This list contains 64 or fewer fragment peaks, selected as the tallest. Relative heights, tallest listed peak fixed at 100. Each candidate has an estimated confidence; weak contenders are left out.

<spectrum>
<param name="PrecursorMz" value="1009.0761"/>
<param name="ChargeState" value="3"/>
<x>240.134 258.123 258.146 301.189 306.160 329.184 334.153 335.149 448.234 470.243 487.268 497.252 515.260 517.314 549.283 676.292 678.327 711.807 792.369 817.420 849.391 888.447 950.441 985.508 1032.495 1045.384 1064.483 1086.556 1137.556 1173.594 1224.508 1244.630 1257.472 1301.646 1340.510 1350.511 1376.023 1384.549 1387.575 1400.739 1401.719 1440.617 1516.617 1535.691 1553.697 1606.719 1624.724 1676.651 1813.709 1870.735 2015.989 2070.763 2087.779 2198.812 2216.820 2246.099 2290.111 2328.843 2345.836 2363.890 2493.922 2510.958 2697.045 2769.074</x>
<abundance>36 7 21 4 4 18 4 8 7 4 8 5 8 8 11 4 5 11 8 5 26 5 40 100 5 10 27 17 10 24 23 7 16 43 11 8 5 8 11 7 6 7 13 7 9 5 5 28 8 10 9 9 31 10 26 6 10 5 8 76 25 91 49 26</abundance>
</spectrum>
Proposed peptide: ASVAWFFEGC(+57.02)GHC(+57.02)EYC(+57.02)NTGNETLC(+57.02)R
Conf.: firm, 99%
Other contenders: none in contention
PTMs: carbamidomethylation on C10, carbamidomethylation on C13, carbamidomethylation on C16 and carbamidomethylation on C24 | Precursor error: +0.6 ppm | Share of listed intensity explained: 64% | Measured neutral mass: 3024.206 Da
Fragment annotation: b3-H2O+ = 240.134, internal AW = 258.123, b3+ = 258.146, a4+ = 301.189, internal WF-CO = 306.160, b4+ = 329.184, internal WF = 334.153, y2+ = 335.149, y3+ = 448.234, a5+ = 487.268, b5-H2O+ = 497.252, b5+ = 515.260, y4+ = 549.283, y5+ = 678.327, y6+ = 792.369, y7+ = 849.391, y8+ = 950.441, y9+ = 1064.483, y10+ = 1224.508, y21-NH3++ = 1340.510, y22-NH3++ = 1376.023, y22++ = 1384.549, y11+ = 1387.575, y12+ = 1516.617, y13+ = 1676.651, y14+ = 1813.709, y15+ = 1870.735, y17-NH3+ = 2070.763, y17+ = 2087.779, y18-H2O+ = 2198.812, y18+ = 2216.820, y19+ = 2363.890, y20-NH3+ = 2493.922, y20+ = 2510.958, y21+ = 2697.045

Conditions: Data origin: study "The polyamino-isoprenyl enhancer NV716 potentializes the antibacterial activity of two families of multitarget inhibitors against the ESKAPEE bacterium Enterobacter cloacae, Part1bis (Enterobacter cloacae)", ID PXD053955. The biological source of the sample is Enterobacter cloacae. Recorded for this sample: strain: ATCC 23355; material: cell lysate; extract: streptavidin enrichment of click-labelled proteins. Cleaved with trypsin. Data were collected on Q Exactive Plus. Fragment peaks have been charge-reduced to 1+ wherever their charge could be determined.